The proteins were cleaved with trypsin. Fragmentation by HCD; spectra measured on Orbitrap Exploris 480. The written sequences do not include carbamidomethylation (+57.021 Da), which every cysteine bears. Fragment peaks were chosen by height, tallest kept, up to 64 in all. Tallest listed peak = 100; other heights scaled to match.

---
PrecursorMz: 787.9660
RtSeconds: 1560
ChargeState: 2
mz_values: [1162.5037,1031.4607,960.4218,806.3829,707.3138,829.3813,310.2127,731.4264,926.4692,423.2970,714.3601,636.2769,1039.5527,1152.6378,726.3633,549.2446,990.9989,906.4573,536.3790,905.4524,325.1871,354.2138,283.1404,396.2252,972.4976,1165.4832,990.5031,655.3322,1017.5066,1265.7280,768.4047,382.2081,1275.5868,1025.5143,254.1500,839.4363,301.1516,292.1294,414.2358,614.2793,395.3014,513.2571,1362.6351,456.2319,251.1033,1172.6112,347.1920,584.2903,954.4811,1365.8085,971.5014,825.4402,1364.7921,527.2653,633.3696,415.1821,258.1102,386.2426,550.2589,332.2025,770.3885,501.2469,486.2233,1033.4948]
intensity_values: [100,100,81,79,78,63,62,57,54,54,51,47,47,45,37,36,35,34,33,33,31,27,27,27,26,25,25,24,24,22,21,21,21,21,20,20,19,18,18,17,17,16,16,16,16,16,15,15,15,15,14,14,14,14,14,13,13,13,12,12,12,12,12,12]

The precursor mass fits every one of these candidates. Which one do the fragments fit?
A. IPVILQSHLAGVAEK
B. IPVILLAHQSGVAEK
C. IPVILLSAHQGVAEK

C fits best. Series b and y, matched ions: 10 for A, 11 for B and 13 for C.

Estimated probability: 99%
Fragment matches: 310.2127 -> b3, 731.4264 -> y14 2+, 926.4692 -> y9, 423.2970 -> b4, 1039.5527 -> y10, 1152.6378 -> y11, 536.3790 -> b5, 1265.7280 -> y12, 768.4047 -> y7, 839.4363 -> y8, 395.3014 -> a4, 347.1920 -> y3, 1364.7921 -> y13, 633.3696 -> y12 2+
Probable second peptide in the scan: DLGEAQGGTGYDYQVVASGMADR (3+, m/z 787.35): 415.1821 -> b4, 486.2233 -> b5, 549.2446 -> y5, 614.2793 -> b6, 636.2769 -> y6, 707.3138 -> y7, 806.3829 -> y8, 905.4524 -> y9